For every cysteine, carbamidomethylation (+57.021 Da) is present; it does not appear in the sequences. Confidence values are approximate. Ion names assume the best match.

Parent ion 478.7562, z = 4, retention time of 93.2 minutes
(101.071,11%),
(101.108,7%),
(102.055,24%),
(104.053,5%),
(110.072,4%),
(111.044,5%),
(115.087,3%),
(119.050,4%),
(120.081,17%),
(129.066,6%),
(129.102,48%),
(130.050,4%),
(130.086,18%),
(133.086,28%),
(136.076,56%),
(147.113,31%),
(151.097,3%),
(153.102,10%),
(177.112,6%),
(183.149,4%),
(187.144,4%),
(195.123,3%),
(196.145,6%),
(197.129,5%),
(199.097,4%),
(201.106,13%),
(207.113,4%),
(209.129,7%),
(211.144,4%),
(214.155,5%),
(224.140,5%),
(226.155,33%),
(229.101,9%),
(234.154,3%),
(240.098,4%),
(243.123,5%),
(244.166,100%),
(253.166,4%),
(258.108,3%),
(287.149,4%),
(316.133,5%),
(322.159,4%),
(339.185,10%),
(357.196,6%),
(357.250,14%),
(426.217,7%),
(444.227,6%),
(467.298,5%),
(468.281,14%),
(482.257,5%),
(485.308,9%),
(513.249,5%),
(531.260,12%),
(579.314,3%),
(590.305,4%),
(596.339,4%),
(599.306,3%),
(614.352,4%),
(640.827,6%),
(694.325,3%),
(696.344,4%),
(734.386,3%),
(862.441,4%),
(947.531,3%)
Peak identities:
ion	m/z
immonium Q	101.071
a1	101.108
immonium E	102.055
immonium M	104.053
immonium F	120.081
y1-H2O	129.102
y1-NH3	130.086
immonium Y	136.076
y1	147.113
internal-LP-CO	183.149
internal-PM-CO	201.106
b2-NH3	209.129
internal-LP	211.144
b2	226.155
internal-PM	229.101
internal-EQ-H2O	240.098
y2	244.166
internal-EQ	258.108
internal-PMS	316.133
b3-H2O	339.185
b3	357.196
y3	357.250
b4-H2O	426.217
b4	444.227
y4-H2O	467.298
y4-NH3	468.281
b8 2+	482.257
y4	485.308
b5-H2O	513.249
b5	531.260
b10-H2O 2+	590.305
y5-H2O	596.339
b10 2+	599.306
y5	614.352
b11-H2O 2+	640.827
b6	694.325
Sequences that fit:
1. KPMSSYLRFSTEQLPK 99%
Matched intensity: 78%
Bond coverage: 12 of 15
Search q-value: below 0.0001
Protein's organism: Mus musculus
Measured neutral mass: 1910.996 Da
Stretches of unproven order: K1-P2, L7-R8, F9-S10

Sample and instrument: The biological material was derived from Mus musculus. Digested with trypsin. Peptide fragmentation: HCD.